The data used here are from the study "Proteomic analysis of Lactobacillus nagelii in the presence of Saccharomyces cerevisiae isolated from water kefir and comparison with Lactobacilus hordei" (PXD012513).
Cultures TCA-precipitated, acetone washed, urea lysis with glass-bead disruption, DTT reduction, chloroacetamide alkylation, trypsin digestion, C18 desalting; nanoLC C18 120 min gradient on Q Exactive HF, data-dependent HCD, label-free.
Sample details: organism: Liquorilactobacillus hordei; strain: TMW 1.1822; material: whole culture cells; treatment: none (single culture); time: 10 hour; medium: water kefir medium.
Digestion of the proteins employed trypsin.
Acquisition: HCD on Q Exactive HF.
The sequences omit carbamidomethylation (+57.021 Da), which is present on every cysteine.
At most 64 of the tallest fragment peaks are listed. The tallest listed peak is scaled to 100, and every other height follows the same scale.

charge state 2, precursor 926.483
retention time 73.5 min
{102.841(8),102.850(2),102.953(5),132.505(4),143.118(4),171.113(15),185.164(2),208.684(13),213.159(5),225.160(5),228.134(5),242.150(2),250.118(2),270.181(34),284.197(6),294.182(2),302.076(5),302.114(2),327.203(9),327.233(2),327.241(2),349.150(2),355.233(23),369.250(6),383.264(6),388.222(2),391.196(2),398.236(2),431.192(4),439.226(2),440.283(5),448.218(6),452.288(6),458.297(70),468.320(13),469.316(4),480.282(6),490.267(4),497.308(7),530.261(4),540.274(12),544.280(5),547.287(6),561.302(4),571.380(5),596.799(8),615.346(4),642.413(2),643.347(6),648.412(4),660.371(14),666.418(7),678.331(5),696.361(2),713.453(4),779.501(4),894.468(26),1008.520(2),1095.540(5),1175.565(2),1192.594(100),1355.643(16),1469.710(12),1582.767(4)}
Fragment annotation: 439.226: y3+ +YTR; 540.274: y4+ +T; 696.361: y6+ +GV; 894.468: y8+ +PT; 1008.520: y9+ +N; 1095.540: y10+ +S; 1192.594: y11+ +P; 596.799: y11++; 1355.643: y12+ +Y; 678.331: y12++; 1469.710: y13+ +N; 1582.767: y14+ +L; 171.113: b2+ +AV; 270.181: b3+ +V; 383.264: b4+ +L; 497.308: b5+ +N; 660.371: b6+ +Y; 1175.565: y11-NH3+; 480.282: b5-NH3+; 643.347: b6-NH3+; 143.118: a2+; 469.316: a5+; 185.164: int VL-CO; 213.159: int VL; 228.134: int LN; 327.203: int VLN; 391.196: int LNY; 490.267: int VLNY
Likeliest peptide: AVVLNYPSNPTGVTYTR (prob. 99%)
Theoretical neutral mass: 1850.9527 Da; Matched intensity: 56%; Neutral mass: 1850.951 Da; Stretches of unproven order: A1-V2, P10-T11, G12-V13, Y15-R17